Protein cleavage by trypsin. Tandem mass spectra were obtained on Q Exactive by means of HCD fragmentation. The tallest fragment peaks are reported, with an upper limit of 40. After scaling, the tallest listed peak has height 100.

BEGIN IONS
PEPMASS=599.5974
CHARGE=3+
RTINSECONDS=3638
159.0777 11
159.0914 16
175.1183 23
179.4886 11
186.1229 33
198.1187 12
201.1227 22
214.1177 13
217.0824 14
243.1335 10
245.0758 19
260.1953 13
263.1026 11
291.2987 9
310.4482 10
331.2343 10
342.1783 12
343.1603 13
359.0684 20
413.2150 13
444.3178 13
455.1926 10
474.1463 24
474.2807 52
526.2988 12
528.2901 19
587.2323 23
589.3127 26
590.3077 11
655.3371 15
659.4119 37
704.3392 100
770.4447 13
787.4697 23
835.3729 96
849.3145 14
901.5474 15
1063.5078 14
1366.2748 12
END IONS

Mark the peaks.
175.1183 y1
474.2807 y3
589.3127 y4
704.3392 y5
835.3729 y6
1063.5078 y8
245.0758 b2
474.1463 b4
587.2323 b5
849.3145 b7
217.0824 a2
263.1026 int(FD)
343.1603 int(NDL)
159.0914 imm. W

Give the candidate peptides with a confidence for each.
DENDLFDIMDDWLR
Estimated confidence: 99%
Probably mixed in: NVQALEIELQSQLALK [z=3] - b2 214.1177, y2 260.1953, y3 331.2343, b3 342.1783, b4 413.2150, y4 444.3178, b5 526.2988, b6 655.3371, y6 659.4119, y7 787.4697